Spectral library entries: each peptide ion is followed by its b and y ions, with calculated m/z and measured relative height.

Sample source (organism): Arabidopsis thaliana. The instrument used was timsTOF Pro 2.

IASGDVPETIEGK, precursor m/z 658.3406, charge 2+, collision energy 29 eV
444.209 : 79 b5
543.277 : 31 b6
640.330 : 44 b7
773.404 : 70 y7
872.472 : 34 y8
987.499 : 61 y9
1044.521 : 54 y10
1131.553 : 100 y11
1202.590 : 31 y12

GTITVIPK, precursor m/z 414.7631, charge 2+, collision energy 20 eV
244.166 : 56 y2
357.250 : 73 y3
373.208 : 99 b4
456.318 : 37 y4
557.366 : 100 y5
670.450 : 55 y6
682.413 : 85 b7

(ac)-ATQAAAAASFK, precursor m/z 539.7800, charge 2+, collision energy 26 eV
343.161 : 100 b3
381.213 : 71 y3
414.198 : 56 b4
452.250 : 53 y4
485.235 : 58 b5
523.287 : 48 y5
556.273 : 45 b6
594.325 : 77 y6
627.310 : 25 b7
665.362 : 86 y7
736.399 : 82 y8
864.457 : 55 y9
965.505 : 66 y10

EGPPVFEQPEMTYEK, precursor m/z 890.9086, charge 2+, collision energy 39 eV
381.177 : 60 b4
439.219 : 55 y3
480.245 : 100 b5
627.314 : 30 b6
671.307 : 55 y5
756.356 : 56 b7
884.415 : 75 b8
897.402 : 90 y7
1025.461 : 62 y8
1154.503 : 51 y9
1301.572 : 39 y10
1400.640 : 50 y11
1497.693 : 41 y12

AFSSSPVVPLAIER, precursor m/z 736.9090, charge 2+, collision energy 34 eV
306.145 : 41 b3
417.246 : 41 y3
488.283 : 84 y4
676.330 : 45 b7
698.420 : 100 y6
775.398 : 6 b8
797.488 : 25 y7
896.556 : 49 y8
993.609 : 74 y9
1056.572 : 11 b11
1080.641 : 64 y10
1167.673 : 39 y11
1169.656 : 14 b12
1254.705 : 20 y12

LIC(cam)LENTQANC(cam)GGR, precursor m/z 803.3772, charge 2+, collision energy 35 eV
387.206 : 91 b3
500.290 : 83 b4
563.235 : 100 y5
629.333 : 46 b5
634.273 : 70 y6
743.376 : 67 b6
762.331 : 54 y7
863.379 : 28 y8
977.422 : 46 y9
1043.519 : 64 b9

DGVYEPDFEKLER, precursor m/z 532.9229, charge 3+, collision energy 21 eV
435.187 : 44 b4
468.743 : 72 y7++
517.269 : 100 y8++
545.341 : 55 y4
581.791 : 65 y9++
663.322 : 74 y10++
674.383 : 28 y5
712.856 : 65 y11++
821.452 : 6 y6
1033.531 : 37 y8

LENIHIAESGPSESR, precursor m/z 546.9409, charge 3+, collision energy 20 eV
470.261 : 43 b4
504.261 : 54 b9++
575.278 : 53 y5
585.281 : 63 y11++
607.320 : 5 b5
632.300 : 29 y6
698.844 : 95 y13++
719.332 : 37 y7
763.366 : 100 y14++
848.374 : 41 y8
920.484 : 36 b8
1032.496 : 64 y10
1064.537 : 33 b10

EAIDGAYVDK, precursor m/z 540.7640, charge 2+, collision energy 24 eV
262.140 : 91 y2
524.271 : 41 y4
595.309 : 74 y5
652.330 : 100 y6
767.357 : 76 y7
880.441 : 99 y8

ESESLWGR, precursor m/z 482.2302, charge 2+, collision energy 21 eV
418.220 : 100 y3
531.304 : 47 y4
546.241 : 36 b5
618.336 : 78 y5
747.378 : 28 y6
834.410 : 43 y7

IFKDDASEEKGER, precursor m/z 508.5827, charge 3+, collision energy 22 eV
568.247 : 56 y10++
619.309 : 52 b5
632.294 : 100 y11++
705.828 : 23 y12++
906.420 : 46 b8
1035.463 : 45 b9
1135.486 : 11 y10

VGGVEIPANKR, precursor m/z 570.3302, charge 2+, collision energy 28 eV
442.230 : 43 b5
488.294 : 56 y4
585.347 : 58 y5
698.431 : 47 y6
827.473 : 100 y7
926.542 : 37 y8
1040.585 : 44 y10

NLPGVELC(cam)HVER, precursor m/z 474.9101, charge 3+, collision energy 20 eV
325.187 : 71 b3
540.289 : 100 y4
549.772 : 53 y9++
598.298 : 71 y10++
700.320 : 51 y5
813.404 : 42 y6
942.446 : 69 y7
1041.515 : 39 y8
1098.536 : 35 y9